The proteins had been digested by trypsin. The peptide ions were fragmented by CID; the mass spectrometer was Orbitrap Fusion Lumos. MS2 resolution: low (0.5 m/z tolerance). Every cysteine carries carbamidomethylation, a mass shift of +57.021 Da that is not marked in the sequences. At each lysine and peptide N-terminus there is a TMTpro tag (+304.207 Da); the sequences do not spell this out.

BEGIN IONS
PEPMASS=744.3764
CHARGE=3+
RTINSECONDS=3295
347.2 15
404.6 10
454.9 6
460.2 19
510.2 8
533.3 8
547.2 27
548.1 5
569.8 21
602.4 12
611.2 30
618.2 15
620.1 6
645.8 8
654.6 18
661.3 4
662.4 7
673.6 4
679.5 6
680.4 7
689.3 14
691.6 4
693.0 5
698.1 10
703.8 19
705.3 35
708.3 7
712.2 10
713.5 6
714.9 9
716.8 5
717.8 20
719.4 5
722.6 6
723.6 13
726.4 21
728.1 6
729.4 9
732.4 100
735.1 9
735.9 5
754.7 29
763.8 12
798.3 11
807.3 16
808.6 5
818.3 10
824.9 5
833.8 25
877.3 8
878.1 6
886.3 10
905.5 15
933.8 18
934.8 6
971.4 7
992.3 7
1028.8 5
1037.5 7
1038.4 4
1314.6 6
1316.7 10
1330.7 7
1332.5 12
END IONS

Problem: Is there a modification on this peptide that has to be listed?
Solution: Yes. On the peptide: oxidation on M4.

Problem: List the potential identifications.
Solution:
* DIQM(ox)TQTTSSLSASLGDR	0.99

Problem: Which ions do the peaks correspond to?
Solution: 705.3 (y_7); 547.2 (y_5 or y_11++); 833.8 (b_13-H2O++); 569.8 (b_7++); 703.8 (y_14-NH3++ or y_14-H2O++); 460.2 (y_4); 807.3 (b_12++); 618.2 (y_6); 347.2 (y_3); 905.5 (y_9); 763.8 (b_11++); 798.3 (b_12-H2O++); 712.2 (y_14++); 886.3 (b_14++); 818.3 (y_8); 533.3 (b_2); 971.4 (b_16++); 1037.5 (b_6); 1038.4 (b_6 iso1)

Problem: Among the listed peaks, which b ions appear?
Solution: b2, b6, b7, b11, b12, b14 and b16.

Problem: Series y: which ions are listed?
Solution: y3, y4, y6, y7, y8, y9 and y14.

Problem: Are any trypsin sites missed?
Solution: No site was missed.